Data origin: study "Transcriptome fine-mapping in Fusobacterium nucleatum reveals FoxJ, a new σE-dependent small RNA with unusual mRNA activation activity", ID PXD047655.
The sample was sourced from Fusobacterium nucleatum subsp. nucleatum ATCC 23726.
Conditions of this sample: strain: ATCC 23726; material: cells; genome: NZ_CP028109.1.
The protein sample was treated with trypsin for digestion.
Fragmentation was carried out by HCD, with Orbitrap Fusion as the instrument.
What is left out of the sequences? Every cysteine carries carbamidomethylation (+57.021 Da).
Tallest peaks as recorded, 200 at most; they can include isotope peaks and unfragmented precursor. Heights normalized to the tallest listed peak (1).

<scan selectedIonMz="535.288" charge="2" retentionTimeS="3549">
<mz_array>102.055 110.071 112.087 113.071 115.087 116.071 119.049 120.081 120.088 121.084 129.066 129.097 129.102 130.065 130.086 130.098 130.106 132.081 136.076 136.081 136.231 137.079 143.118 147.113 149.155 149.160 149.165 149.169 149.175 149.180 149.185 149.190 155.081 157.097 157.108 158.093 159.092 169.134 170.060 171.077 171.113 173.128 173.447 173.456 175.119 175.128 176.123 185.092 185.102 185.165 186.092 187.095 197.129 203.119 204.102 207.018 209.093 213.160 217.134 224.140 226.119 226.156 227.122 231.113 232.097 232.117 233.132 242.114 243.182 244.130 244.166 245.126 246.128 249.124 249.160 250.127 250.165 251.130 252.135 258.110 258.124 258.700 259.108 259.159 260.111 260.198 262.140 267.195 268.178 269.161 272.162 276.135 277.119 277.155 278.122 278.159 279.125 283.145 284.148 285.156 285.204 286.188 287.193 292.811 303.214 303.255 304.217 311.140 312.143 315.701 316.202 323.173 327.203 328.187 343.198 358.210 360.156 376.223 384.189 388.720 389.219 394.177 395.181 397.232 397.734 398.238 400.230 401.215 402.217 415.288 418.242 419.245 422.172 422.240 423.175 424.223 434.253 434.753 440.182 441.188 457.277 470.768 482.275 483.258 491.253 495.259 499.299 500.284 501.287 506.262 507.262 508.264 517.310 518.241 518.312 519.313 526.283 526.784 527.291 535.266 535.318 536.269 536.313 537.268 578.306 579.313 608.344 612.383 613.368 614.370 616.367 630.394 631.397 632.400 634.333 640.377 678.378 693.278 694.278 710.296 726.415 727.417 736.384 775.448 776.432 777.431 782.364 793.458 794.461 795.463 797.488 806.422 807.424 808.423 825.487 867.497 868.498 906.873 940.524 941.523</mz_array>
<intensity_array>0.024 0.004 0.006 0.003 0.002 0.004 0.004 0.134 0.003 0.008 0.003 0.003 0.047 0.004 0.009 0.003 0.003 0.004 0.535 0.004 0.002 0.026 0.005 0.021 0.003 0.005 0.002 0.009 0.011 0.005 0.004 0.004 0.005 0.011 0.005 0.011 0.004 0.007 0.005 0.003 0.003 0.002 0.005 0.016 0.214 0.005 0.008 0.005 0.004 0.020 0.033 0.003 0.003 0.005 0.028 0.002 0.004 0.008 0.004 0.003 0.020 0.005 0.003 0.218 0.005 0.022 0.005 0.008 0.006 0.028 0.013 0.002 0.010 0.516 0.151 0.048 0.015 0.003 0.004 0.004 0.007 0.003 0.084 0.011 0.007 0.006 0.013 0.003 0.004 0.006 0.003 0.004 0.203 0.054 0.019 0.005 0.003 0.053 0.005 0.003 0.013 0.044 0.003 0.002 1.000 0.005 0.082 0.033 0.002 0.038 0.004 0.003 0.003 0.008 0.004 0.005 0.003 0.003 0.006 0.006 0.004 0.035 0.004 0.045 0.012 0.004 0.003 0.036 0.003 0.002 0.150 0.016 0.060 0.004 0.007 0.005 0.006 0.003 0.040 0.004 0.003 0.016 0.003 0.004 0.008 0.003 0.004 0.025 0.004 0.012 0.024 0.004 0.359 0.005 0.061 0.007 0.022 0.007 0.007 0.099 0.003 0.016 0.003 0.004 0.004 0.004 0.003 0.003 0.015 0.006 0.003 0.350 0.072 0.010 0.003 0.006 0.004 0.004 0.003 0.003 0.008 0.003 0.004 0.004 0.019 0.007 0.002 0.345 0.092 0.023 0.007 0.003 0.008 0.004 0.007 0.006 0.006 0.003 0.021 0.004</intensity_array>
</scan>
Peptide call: EFYIVDKR [firm]
PTMs: none
Intensity explained: 83%
From protein: UPF0735 ACT domain-containing protein FN1487 (FN1487, Q8RDM5)
Precursor neutral mass: 1068.561 Da
Residues the ladder does not order: none
Explained peaks: 175.12 y1; 303.21 y2; 418.24 y3; 517.31 y4; 259.16 y4 2+; 630.39 y5; 315.70 y5 2+; 793.46 y6; 397.23 y6 2+; 940.52 y7; 470.77 y7 2+; 277.12 b2; 440.18 b3; 157.11 y1-H2O; 158.09 y1-NH3; 285.20 y2-H2O; 286.19 y2-NH3; 400.23 y3-H2O; 401.22 y3-NH3; 499.30 y4-H2O; 500.28 y4-NH3; 612.38 y5-H2O; 613.37 y5-NH3; 775.45 y6-H2O; 776.43 y6-NH3; 388.72 y6-NH3 2+; 259.11 b2-H2O; 422.17 b3-H2O; 102.06 a1; 249.12 a2; 526.28 p-H2O 2+; 185.17 IV-CO internal; 213.16 IV internal; 244.13 DK internal; 249.16 YI-CO internal; 277.16 YI internal; 283.15 FY-CO internal; 311.14 FY internal; 328.19 IVD internal; 343.20 VDK internal; 376.22 YIV internal; 424.22 FYI internal; 491.25 YIVD internal; 112.09 R-NH3 immonium; 120.08 F immonium; 136.08 Y immonium; 121.08 F immonium isotope; 137.08 Y immonium isotope; 176.12 y1 isotope; 250.13 a2 isotope; 250.17 YI-CO internal isotope; 251.13 a2 2nd isotope; 260.11 b2-H2O isotope; 278.12 b2 isotope; 278.16 YI internal isotope; 279.13 b2 2nd isotope; 284.15 FY-CO internal isotope; 287.19 y2-NH3 isotope; 304.22 y2 isotope; 312.14 FY internal isotope; 316.20 y5 2+ isotope; 389.22 y6-NH3 2+ isotope; 397.73 y6 2+ isotope; 398.24 y6 2+ 2nd isotope; 402.22 y3-NH3 isotope; 419.25 y3 isotope; 423.18 b3-H2O isotope; 441.19 b3 isotope; 501.29 y4-NH3 isotope; 518.31 y4 isotope; 519.31 y4 2nd isotope; 526.78 p-H2O 2+ isotope; 527.29 p-H2O 2+ 2nd isotope; 614.37 y5-NH3 isotope; 631.40 y5 isotope; 632.40 y5 2nd isotope; 777.43 y6-NH3 isotope; 794.46 y6 isotope; 795.46 y6 2nd isotope; 941.52 y7 isotope